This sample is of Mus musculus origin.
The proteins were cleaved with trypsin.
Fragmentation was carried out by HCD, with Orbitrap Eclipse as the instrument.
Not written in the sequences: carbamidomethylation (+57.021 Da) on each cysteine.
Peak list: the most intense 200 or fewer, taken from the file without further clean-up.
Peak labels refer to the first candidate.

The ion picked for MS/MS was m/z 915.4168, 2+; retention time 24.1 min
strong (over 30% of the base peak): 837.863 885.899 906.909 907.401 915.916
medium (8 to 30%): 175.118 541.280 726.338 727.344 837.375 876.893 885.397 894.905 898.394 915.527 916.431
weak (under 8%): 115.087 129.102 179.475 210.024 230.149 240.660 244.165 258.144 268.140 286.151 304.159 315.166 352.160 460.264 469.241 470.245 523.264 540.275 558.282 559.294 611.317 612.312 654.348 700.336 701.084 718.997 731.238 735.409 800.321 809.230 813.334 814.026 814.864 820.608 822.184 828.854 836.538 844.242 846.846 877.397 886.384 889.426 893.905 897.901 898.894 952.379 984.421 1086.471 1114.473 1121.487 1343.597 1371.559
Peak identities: p-17(2+) 906.91 | b6 726.34 | y1 175.12 | b6 13C 727.34 | b7-18 837.38 | b2 268.14 | y2-18 286.15 | b5 611.32 | b8 984.42 | y3 460.26 | y8-18 1086.47 | b3-17 352.16 | y5-17 700.34 | y2 304.16
Proposed peptide: (pyro)-QRTLEDEEEQERER
Confidence in the match: 99%
Formula: C72H116N24O32
Share of listed intensity explained: 21%
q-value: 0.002
Protein: Ladinin-1 (Lad1, P57016)